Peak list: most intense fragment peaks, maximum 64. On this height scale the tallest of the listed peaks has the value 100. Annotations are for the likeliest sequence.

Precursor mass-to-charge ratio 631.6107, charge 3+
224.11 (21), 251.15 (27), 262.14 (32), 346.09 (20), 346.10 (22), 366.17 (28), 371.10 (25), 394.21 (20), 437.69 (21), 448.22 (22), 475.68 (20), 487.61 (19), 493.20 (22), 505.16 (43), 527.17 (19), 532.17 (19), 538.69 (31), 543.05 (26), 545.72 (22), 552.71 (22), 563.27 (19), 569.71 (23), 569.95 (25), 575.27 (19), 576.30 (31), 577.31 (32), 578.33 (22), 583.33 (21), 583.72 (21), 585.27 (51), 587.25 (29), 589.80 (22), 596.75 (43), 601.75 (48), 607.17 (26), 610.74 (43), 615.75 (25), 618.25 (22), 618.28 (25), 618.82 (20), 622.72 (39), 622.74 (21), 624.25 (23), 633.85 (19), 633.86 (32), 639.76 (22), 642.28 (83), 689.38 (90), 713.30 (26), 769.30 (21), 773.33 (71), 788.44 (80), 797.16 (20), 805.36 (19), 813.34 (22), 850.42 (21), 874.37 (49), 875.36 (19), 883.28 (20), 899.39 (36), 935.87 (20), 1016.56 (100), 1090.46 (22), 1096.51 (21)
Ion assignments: 448.22 = y4, 585.27 = y5 +H, 642.28 = y6 +G, 773.33 = y7 +M, 874.37 = y8 +T, 437.69 = y8^2, 1090.46 = y10 +SE, 545.72 = y10^2, 639.76 = y12^2 +ST, 713.30 = y13^2 +F, 813.34 = y15^2 +AE, 493.20 = y9-H2O^2, 587.25 = y11-H2O^2, 769.30 = y14-NH3^2
Best candidate: PAVAEFSTSETMGHSADR, probability 99%
Mods: none
Elemental formula: C78H121N23O30S
Neutral mass: 1891.810 Da

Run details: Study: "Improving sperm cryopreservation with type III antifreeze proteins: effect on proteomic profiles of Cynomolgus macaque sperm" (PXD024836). Digestion protease: trypsin. Acquisition instrument: timsTOF Pro.